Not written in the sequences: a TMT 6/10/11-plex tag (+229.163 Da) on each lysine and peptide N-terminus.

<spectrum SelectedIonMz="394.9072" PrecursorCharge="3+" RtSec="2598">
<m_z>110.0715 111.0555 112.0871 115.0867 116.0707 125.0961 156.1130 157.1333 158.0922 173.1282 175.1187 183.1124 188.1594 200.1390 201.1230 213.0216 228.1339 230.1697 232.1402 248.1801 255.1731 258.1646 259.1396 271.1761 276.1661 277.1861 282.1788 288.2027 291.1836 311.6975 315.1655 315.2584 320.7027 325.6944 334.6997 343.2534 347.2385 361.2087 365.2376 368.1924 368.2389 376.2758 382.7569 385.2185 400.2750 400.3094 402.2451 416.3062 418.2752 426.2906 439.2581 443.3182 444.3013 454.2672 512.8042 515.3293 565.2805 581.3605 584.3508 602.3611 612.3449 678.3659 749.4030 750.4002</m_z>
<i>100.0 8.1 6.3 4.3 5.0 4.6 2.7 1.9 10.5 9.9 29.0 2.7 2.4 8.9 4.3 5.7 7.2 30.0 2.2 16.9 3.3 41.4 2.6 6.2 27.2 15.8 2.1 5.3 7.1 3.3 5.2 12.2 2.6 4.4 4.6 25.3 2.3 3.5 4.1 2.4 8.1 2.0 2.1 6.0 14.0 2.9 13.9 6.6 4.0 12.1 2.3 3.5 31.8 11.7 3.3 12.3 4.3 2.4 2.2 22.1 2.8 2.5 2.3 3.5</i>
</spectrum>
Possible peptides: {"LTHSLNIR": 0.99}
Modifications: only the fixed ones
Calculated monoisotopic mass: 1181.7083 Da
Intensity explained: 64%
Cleavages seen: 7 of 7
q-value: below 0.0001
Precursor neutral mass: 1181.700 Da
Order not shown by the fragments: none
Annotated peaks: 110.0715 [immonium H], 112.0871 [immonium R-NH3], 158.0922 [y1-NH3], 173.1282 [SL-CO internal], 175.1187 [y1], 183.1124 [SL-H2O internal], 200.1390 [LN-CO internal], 201.1230 [SL internal], 228.1339 [LN internal], 230.1697 [tag ion], 271.1761 [y2-NH3], 282.1788 [b3-H2O++], 288.2027 [y2], 291.1836 [b3++], 315.1655 [SLN internal], 315.2584 [a1], 325.6944 [b4-H2O++], 334.6997 [b4++], 343.2534 [b1], 361.2087 [y6-H2O++], 385.2185 [y3-NH3], 402.2451 [y3], 416.3062 [a2], 426.2906 [b2-H2O], 439.2581 [b6-H2O++], 444.3013 [b2], 515.3293 [y4], 581.3605 [b3], 584.3508 [y5-H2O], 602.3611 [y5]

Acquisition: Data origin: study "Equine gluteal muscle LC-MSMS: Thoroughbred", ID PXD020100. Sample species: Equus caballus. Recorded for this sample: strain: Thoroughbred; material: gluteus medius muscle; mixed groups: 5 RER-susceptible and 5 control horses in one TMT11 multiplex. Digestion of the proteins employed trypsin. What were the spectra measured on? Q Exactive HF.